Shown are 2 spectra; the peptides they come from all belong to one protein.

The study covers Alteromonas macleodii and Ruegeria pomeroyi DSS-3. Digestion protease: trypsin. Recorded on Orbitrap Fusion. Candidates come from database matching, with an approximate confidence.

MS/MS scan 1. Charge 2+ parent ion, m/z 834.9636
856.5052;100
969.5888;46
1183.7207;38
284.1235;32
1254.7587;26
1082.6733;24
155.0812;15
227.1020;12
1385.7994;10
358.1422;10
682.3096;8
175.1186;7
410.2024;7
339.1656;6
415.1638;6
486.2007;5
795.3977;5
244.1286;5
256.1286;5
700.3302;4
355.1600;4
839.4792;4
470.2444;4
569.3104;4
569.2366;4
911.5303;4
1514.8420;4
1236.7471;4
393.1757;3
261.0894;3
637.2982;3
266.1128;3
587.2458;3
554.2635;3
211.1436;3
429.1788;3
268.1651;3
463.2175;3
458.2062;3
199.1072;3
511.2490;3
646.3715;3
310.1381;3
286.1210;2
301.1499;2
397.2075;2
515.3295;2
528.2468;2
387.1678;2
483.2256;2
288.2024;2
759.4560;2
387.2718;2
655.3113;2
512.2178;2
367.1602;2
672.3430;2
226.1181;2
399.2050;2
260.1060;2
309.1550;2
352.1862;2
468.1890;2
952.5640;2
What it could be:
1. GPEMATLLPLMQVIR (prob. 99%)
Assigned peaks: 175.12 (y(1)); 288.20 (y(2)); 387.27 (y(3)); 515.33 (y(4)); 646.37 (y(5)); 759.46 (y(6)); 856.51 (y(7)); 969.59 (y(8)); 1082.67 (y(9)); 1183.72 (y(10)); 1254.76 (y(11)); 1385.80 (y(12)); 1514.84 (y(13)); 155.08 (b(2)); 284.12 (b(3)); 415.16 (b(4)); 486.20 (b(5)); 587.25 (b(6)); 700.33 (b(7)); 839.48 (y(7)-NH3); 952.56 (y(8)-NH3); 1236.75 (y(11)-H2O); 266.11 (b(3)-H2O); 468.19 (b(5)-H2O); 569.24 (b(6)-H2O); 795.40 (b(8)-H2O); 256.13 (a(3)); 387.17 (a(4)); 458.21 (a(5)); 199.11 (int(PE-CO)); 211.14 (int(LP)); 227.10 (int(PE)); 260.11 (int(MQ)); 261.09 (int(EM)); 358.14 (int(PEM)); 429.18 (int(PEMA)); 470.24 (int(PLMQ)); 569.31 (int(PLMQV))

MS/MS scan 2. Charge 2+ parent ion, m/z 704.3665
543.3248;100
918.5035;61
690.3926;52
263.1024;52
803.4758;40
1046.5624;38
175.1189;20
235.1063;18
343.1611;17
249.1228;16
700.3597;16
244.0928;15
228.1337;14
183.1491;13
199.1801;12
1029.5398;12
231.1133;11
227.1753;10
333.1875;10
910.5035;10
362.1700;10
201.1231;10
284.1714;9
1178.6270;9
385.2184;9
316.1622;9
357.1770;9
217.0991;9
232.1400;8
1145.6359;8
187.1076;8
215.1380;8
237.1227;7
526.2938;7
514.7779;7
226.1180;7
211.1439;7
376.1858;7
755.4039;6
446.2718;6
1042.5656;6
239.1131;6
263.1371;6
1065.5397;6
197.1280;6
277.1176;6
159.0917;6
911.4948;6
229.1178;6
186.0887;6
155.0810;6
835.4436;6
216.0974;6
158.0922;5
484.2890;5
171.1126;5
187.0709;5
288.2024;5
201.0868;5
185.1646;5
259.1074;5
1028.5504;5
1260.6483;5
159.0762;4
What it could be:
1. FDVQDLFPLTGR (prob. 99%)
Assigned peaks: 175.12 (y(1)); 232.14 (y(2)); 333.19 (y(3)); 446.27 (y(4)); 543.32 (y(5)); 690.39 (y(6)); 803.48 (y(7)); 918.50 (y(8)); 1046.56 (y(9)); 1145.64 (y(10)); 1260.65 (y(11)); 263.10 (b(2)); 362.17 (b(3)); 158.09 (y(1)-NH3); 316.16 (y(3)-NH3); 526.29 (y(5)-NH3); 1028.55 (y(9)-H2O); 1029.54 (y(9)-NH3); 514.78 (y(9)-H2O++); 235.11 (a(2)); 159.08 (int(TG)); 183.15 (int(PL-CO)); 197.13 (int(LT-H2O)); 201.12 (int(DL-CO)); 211.14 (int(PL)); 215.14 (int(LT)); 216.10 (int(QD-CO)); 228.13 (int(VQ)); 229.12 (int(DL)); 244.09 (int(QD)); 343.16 (int(DVQ)); 357.18 (int(QDL)); 376.19 (int(DLF))

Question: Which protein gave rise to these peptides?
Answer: Glutamate--tRNA ligase 1 (gltX1, Q5LWB2, Ruegeria pomeroyi).

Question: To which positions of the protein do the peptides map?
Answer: FDVQDLFPLTGR (302-313), GPEMATLLPLMQVIR (426-440).

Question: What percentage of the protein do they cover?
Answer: The coverage comes to 27 of 443 residues, or 6%.